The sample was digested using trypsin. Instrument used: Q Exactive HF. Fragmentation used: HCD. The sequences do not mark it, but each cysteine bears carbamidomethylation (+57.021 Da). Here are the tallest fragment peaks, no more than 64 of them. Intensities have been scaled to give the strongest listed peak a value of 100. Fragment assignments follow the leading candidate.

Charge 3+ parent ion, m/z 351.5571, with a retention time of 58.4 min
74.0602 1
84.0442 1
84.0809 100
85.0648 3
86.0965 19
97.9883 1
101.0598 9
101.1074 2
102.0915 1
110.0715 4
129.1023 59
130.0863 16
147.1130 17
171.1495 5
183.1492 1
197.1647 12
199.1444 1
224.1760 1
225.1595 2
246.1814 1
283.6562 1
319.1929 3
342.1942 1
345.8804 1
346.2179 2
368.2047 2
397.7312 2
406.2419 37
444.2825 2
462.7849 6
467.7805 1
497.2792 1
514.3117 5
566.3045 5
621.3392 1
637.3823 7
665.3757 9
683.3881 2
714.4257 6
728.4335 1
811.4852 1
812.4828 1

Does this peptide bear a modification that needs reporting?
No, none.

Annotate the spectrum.
ion	m/z
y1	147.1130
y1++	74.0602
y2	246.1814
y4	444.2825
y6	714.4257
y7	811.4852
y7++	406.2419
y8++	462.7849
y1-H2O	129.1023
y1-NH3	130.0863
y7-NH3++	397.7312
b2-H2O	224.1760
b2-NH3	225.1595
a1	101.1074
parent-NH3+++	345.8804
internal PNR	368.2047
internal PNRPT	566.3045
internal PNRPTV	665.3757
immonium K-NH3	84.0809
immonium L/I	86.0965
parent-NH3+++ iso1	346.2179

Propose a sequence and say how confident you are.
KLPNRPTVK
Confidence: secure

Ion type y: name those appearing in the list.
y1, y2, y4, y6, y7 and y8.

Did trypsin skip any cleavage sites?
1, on the C-terminal side of K1.